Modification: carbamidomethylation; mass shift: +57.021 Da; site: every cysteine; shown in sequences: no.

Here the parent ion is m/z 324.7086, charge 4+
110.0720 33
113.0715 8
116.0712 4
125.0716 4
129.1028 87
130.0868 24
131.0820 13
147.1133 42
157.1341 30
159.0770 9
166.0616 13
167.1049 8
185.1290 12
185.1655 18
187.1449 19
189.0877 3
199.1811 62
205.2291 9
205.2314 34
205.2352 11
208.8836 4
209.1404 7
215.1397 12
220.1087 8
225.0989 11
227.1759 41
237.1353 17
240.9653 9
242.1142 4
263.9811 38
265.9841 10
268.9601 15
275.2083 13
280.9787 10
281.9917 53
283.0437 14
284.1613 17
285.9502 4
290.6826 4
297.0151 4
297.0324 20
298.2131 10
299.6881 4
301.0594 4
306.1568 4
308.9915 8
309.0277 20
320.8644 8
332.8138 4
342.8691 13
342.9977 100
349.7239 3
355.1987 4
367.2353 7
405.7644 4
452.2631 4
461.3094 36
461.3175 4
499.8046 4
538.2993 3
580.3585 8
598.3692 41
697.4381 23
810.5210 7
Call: LLASTLVHSVKK
Chance of being right: 0.99
Intensity explained: 42% | Backbone bonds with an ion: 8 of 11 | From protein: Bcl-2-associated transcription factor 1 (BCLAF1, Q9NYF8) | Location: 570-581 | Precursor neutral mass: 1294.805 Da | Order not shown by the fragments: S4-T5, S9-V10
Assignments:
110.0720 33 imm(H)
113.0715 8 ?
116.0712 4 ?
125.0716 4 ?
129.1028 87 y1-H2O
130.0868 24 y1-NH3
131.0820 13 ?
147.1133 42 y1
157.1341 30 ?
159.0770 9 ?
166.0616 13 ?
167.1049 8 ?
185.1290 12 ?
185.1655 18 ?
187.1449 19 ?
189.0877 3 ?
199.1811 62 a2
205.2291 9 ?
205.2314 34 ?
205.2352 11 ?
208.8836 4 ?
209.1404 7 ?
215.1397 12 ?
220.1087 8 ?
225.0989 11 ?
227.1759 41 b2
237.1353 17 ?
240.9653 9 ?
242.1142 4 ?
263.9811 38 ?
265.9841 10 ?
268.9601 15 ?
275.2083 13 y2
280.9787 10 ?
281.9917 53 ?
283.0437 14 ?
284.1613 17 ?
285.9502 4 ?
290.6826 4 y5-H2O²⁺
297.0151 4 ?
297.0324 20 ?
298.2131 10 b3
299.6881 4 y5²⁺
301.0594 4 ?
306.1568 4 ?
308.9915 8 ?
309.0277 20 ?
320.8644 8 ?
332.8138 4 ?
342.8691 13 ?
342.9977 100 ?
349.7239 3 ?
355.1987 4 ?
367.2353 7 b4-H2O
405.7644 4 y7²⁺
452.2631 4 internal HSVK
461.3094 36 y4
461.3175 4 ?
499.8046 4 y9²⁺
538.2993 3 ?
580.3585 8 y5-H2O
598.3692 41 y5
697.4381 23 y6
810.5210 7 y7

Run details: The sample was taken from Homo sapiens. Sample conditions: strain: U2OS; material: cells; method: Q Exactive HF; fraction: F5. Proteins were cut into peptides with trypsin. Fragmentation technique: HCD.